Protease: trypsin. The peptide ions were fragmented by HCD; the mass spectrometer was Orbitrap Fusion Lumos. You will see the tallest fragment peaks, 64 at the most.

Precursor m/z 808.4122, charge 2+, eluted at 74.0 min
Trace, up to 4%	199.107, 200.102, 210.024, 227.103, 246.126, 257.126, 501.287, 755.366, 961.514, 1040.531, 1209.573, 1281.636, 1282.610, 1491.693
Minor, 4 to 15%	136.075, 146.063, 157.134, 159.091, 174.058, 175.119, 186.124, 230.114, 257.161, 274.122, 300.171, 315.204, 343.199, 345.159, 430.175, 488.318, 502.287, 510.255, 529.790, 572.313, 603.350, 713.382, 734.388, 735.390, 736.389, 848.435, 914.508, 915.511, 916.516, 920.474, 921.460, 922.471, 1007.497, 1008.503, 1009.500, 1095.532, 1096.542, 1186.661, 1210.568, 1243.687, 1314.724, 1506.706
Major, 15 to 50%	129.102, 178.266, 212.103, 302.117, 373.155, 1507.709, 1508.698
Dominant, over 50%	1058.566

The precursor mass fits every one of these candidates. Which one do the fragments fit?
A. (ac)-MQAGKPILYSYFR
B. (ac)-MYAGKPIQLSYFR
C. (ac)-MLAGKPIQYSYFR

A, namely (ac)-MQAGKPILYSYFR. Per candidate, the matched b and y ions number 12 for A, 2 for B and 2 for C.

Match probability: 90%
Annotated peaks:
mz,ion
136.075,Y immonium
146.063,a1
174.058,b1
175.119,y1
186.124,int GK
200.102,int QA
257.126,int QAG
257.161,int AGK
274.122,a2
302.117,b2
345.159,a3
373.155,b3
430.175,b4
529.790,y8++
713.382,y12-NH3++
848.435,y6
961.514,y7
1058.566,y8
1186.661,y9
1243.687,y10
1314.724,y11
Probably co-isolated: ASALAC(cam)LKVPEANSSWMDTVIR (3+, m/z 807.07): b3 230.114, b4 343.199, y4 488.318, y5 603.350, y6 734.388, b9 914.508, y8 1007.497